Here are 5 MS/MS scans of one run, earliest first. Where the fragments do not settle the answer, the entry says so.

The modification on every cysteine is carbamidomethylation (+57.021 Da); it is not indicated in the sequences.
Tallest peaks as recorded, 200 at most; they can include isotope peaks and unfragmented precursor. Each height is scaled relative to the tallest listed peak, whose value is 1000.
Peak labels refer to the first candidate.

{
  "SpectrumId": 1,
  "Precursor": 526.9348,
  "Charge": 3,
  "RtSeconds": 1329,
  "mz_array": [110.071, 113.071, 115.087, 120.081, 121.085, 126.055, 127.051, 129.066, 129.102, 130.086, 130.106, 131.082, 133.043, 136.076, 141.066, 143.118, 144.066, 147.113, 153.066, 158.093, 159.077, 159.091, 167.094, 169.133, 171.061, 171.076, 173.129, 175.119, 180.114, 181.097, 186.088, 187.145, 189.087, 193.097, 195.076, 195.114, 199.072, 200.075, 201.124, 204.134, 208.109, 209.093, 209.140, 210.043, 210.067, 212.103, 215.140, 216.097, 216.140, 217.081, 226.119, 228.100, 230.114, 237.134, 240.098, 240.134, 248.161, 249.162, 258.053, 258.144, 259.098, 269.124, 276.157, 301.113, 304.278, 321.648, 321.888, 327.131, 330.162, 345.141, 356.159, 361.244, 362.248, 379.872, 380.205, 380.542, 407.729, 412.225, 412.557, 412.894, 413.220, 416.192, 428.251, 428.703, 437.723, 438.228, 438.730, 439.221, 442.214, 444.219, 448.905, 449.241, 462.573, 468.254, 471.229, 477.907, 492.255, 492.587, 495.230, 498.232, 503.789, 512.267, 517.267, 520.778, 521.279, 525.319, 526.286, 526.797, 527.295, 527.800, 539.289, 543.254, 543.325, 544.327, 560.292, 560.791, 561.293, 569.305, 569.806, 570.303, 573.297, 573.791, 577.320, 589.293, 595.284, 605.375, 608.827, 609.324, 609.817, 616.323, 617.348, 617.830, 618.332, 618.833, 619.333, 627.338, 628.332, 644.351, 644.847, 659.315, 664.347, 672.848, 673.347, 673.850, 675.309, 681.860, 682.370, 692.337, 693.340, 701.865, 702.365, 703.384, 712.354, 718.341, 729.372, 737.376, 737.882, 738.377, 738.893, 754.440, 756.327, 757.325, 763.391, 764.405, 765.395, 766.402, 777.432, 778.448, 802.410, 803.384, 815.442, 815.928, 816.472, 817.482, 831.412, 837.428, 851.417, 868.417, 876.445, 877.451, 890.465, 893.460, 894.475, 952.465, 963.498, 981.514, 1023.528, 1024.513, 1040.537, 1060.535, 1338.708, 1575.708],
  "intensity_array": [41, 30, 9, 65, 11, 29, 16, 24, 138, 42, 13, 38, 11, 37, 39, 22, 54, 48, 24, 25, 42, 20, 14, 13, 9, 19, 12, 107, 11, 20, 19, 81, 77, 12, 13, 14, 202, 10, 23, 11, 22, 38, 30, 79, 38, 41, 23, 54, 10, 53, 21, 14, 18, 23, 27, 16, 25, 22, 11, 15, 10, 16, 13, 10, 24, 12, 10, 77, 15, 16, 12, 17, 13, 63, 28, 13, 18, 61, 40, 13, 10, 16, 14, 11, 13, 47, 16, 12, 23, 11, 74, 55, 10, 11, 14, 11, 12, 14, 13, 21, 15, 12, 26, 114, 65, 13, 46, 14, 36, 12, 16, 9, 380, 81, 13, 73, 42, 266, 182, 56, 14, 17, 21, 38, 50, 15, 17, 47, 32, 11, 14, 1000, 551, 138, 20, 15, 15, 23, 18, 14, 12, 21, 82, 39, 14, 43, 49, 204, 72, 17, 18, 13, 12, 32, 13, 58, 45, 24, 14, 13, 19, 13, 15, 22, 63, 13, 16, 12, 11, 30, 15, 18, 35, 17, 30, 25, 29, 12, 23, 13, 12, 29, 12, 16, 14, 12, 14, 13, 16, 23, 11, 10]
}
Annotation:
175.119	y1
543.325	y5
407.729	y7²⁺
1040.537	y9
520.778	y9²⁺
569.305	y10²⁺
617.830	y11²⁺
412.225	y11³⁺
681.860	y12²⁺
217.081	b2
345.141	b3
158.093	y1-NH3
525.319	y5-H2O
1023.528	y9-NH3
512.267	y9-NH3²⁺
560.292	y10-H2O²⁺
560.791	y10-NH3²⁺
608.827	y11-H2O²⁺
609.324	y11-NH3²⁺
672.848	y12-H2O²⁺
673.347	y12-NH3²⁺
199.072	b2-H2O
327.131	b3-H2O
189.087	a2
131.082	int TG-CO
141.066	int TG-H2O
159.077	int TG
195.114	int PP
212.103	int TQ-H2O
226.119	int QP
230.114	int TQ
498.232	int PERD
595.284	int PPERD
692.337	int PPPERD
200.075	b2-H2O isotope
412.557	y11³⁺ isotope
412.894	y11³⁺ 2nd isotope
521.279	y9²⁺ isotope
544.327	y5 isotope
561.293	y10-NH3²⁺ isotope
569.806	y10²⁺ isotope
570.303	y10²⁺ 2nd isotope
618.332	y11²⁺ isotope
618.833	y11²⁺ 2nd isotope
619.333	y11²⁺ 3rd isotope
673.850	y12-NH3²⁺ isotope
693.340	int PPPERD isotope
Peptide call: DTQPPPERDPTGLR
How sure: 98%
Theoretical neutral mass: 1577.7798 Da
Mass error: +1.8 ppm

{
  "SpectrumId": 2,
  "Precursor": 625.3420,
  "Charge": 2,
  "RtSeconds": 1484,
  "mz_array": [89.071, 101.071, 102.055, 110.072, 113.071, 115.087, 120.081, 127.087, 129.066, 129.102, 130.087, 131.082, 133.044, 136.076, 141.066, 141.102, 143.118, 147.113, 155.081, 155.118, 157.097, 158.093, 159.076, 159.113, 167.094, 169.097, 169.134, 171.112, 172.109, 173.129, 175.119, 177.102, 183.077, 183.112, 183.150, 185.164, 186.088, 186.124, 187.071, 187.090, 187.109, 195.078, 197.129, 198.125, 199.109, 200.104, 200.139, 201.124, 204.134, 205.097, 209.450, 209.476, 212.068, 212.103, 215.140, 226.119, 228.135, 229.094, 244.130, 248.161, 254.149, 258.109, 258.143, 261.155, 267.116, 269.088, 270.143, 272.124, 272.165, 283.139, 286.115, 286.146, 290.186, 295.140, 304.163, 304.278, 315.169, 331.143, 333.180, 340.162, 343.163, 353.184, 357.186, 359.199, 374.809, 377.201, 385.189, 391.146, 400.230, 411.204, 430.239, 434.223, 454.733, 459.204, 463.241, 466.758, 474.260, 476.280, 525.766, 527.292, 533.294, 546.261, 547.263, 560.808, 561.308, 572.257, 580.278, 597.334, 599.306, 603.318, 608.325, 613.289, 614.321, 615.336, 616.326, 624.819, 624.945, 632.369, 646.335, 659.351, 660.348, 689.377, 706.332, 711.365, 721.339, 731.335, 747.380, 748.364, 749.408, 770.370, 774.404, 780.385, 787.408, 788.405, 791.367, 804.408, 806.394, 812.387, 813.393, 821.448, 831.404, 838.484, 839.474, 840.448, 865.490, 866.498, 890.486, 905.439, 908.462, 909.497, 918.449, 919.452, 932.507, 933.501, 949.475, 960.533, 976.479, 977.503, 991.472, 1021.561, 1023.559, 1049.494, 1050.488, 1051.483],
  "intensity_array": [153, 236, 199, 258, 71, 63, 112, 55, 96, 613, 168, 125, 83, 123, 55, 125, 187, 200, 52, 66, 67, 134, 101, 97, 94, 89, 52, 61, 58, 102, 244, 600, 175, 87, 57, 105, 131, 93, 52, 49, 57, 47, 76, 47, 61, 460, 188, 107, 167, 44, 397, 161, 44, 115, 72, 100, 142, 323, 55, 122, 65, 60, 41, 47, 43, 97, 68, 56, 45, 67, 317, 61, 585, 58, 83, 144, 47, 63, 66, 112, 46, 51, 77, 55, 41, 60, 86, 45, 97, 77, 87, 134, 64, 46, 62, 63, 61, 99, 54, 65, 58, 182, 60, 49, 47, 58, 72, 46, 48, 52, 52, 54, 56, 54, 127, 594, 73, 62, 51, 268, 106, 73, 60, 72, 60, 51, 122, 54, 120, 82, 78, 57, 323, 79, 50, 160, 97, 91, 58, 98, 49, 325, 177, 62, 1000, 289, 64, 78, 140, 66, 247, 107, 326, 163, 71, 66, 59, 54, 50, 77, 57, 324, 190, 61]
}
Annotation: none made
Peptide call: no confident match
Part of the spectrum fits: AQMMQLNQER, 2+, precursor 624.80. Ions: y1 175.119, b2 200.104, y2 304.163, b3 331.143, y4 546.261, y5 659.351, y6 787.408, y7 918.449, y8 1049.494

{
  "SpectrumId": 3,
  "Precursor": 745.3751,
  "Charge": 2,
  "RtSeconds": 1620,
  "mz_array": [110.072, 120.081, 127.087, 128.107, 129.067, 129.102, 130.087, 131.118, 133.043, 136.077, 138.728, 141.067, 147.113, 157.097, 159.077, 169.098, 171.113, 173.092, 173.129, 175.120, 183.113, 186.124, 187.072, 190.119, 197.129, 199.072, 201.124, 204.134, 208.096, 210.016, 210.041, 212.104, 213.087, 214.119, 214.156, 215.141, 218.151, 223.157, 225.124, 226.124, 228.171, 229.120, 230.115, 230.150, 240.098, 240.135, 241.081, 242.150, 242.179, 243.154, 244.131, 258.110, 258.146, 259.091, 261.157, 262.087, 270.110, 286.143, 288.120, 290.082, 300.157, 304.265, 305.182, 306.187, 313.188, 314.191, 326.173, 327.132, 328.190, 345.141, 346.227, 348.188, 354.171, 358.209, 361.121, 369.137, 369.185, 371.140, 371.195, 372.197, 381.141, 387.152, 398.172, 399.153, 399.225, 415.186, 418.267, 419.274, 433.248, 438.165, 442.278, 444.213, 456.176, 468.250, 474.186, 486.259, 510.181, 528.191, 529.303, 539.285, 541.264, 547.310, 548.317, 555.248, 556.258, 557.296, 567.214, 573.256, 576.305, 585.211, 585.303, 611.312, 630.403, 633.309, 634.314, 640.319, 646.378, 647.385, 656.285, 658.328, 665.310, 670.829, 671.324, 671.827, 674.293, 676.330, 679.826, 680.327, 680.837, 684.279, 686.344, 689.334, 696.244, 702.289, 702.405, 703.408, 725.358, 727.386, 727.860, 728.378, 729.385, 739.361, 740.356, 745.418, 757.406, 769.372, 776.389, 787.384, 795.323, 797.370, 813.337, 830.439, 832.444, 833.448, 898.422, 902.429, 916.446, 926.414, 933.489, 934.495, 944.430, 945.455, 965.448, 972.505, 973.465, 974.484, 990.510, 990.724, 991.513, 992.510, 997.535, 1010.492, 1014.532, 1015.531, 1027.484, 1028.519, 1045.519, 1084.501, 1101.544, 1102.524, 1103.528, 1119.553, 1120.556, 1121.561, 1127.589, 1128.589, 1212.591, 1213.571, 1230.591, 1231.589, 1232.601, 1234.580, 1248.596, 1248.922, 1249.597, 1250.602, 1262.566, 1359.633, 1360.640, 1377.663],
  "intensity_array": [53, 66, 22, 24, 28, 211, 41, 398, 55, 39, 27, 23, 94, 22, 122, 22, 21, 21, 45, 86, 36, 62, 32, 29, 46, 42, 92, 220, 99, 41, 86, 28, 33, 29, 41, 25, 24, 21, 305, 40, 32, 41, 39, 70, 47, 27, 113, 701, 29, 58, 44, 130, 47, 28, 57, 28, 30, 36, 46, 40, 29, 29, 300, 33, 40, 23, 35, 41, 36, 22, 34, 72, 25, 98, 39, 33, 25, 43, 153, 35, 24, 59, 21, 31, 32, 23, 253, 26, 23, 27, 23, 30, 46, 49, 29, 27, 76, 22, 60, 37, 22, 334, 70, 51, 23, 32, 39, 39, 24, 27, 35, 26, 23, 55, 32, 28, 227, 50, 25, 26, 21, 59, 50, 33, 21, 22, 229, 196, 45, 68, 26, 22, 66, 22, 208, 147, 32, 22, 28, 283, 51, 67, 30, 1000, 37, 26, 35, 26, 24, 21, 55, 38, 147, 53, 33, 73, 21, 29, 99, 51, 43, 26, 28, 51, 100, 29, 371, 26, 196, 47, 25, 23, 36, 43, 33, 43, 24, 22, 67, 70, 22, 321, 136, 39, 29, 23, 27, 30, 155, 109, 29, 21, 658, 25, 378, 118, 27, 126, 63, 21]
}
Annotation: none made
Peptide call: none found

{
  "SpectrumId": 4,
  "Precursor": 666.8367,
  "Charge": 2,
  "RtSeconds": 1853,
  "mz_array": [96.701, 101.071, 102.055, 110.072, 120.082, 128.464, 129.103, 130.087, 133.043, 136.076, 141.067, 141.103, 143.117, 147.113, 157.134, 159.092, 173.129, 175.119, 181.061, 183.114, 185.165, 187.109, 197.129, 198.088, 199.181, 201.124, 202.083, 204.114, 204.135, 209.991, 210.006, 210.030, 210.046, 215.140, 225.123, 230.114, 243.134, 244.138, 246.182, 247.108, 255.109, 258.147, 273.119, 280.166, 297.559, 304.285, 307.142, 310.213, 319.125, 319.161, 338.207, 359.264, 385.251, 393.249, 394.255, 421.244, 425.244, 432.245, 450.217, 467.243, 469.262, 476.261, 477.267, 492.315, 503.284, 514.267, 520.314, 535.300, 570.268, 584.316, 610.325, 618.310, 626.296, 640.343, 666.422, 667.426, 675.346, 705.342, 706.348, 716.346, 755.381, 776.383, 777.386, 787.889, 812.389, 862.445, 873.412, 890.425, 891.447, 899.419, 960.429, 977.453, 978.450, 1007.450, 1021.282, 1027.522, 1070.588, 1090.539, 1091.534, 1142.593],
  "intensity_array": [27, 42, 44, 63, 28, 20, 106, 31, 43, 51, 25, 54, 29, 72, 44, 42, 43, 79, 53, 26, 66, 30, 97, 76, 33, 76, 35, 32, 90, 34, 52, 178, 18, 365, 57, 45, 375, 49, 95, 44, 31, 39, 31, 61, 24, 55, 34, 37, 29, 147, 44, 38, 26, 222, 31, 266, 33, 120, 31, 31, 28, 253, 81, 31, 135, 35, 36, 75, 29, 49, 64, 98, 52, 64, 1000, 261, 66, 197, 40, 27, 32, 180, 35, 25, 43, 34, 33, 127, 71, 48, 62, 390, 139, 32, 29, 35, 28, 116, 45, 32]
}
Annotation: none made
Peptide call: unidentified

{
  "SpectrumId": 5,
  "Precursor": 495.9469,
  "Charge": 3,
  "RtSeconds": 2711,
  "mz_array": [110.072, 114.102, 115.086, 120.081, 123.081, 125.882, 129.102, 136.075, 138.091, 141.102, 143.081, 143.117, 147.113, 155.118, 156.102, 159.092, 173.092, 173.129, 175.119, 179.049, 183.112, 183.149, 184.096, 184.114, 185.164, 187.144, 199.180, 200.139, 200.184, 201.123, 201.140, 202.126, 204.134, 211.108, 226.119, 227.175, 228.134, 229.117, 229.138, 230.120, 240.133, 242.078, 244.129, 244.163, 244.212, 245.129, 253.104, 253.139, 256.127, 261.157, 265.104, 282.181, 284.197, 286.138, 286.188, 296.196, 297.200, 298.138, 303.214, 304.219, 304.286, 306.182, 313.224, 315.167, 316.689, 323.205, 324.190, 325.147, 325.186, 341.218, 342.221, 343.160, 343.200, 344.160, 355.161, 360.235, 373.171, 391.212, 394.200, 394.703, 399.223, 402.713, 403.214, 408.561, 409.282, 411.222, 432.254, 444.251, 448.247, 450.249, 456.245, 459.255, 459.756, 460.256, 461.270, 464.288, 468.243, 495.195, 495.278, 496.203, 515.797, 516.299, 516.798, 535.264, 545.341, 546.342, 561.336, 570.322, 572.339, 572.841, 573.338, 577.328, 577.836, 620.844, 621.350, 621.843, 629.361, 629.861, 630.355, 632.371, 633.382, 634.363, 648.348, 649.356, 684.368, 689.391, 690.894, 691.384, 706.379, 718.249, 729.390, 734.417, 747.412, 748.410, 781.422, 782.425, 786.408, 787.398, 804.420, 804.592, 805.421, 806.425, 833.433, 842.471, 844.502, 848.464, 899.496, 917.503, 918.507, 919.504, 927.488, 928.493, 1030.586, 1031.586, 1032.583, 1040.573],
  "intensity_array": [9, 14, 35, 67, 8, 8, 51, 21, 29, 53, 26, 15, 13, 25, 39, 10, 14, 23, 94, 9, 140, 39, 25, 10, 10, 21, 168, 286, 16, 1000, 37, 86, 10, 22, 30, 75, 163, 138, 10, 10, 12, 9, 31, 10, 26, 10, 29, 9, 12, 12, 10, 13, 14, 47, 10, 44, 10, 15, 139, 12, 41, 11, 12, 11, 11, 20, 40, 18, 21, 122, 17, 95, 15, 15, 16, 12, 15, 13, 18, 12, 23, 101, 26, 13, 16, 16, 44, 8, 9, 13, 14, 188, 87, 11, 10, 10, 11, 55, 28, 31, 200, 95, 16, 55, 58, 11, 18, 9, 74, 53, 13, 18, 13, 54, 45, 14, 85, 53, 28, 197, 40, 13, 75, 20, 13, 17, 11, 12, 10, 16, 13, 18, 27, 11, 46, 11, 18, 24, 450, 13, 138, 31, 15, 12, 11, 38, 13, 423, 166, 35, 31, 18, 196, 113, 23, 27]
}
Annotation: none made
Peptide call: unidentified

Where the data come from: Organism: Toxoplasma gondii GT1. Experimental condition: material: tachyzoites. Proteolysis was carried out with trypsin. The mass spectrometer was Q Exactive.